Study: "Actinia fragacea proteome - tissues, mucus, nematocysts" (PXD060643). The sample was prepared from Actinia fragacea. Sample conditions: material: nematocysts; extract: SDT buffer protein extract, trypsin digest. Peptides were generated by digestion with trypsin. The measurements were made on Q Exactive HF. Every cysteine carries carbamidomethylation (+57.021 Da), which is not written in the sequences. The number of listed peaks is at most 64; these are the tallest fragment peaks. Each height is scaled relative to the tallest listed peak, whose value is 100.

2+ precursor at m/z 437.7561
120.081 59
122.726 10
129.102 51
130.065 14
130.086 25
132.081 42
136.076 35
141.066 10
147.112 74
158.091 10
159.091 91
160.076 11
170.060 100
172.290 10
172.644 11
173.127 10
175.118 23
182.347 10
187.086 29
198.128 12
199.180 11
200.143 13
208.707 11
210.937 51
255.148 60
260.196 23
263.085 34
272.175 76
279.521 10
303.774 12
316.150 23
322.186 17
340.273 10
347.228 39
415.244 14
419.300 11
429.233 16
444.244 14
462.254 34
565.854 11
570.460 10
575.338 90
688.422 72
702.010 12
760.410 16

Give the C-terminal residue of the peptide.
K, lysine.

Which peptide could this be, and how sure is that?
1) WILDSLK [very high, 99%]

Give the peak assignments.
147.11 y1, 260.20 y2, 347.23 y3, 462.25 y4, 575.34 y5, 688.42 y6, 129.10 y1-18, 130.09 y1-17, 444.24 y4-18, 272.18 a2, 316.15 internal LDS, 429.23 internal ILDS, 159.09 imm. W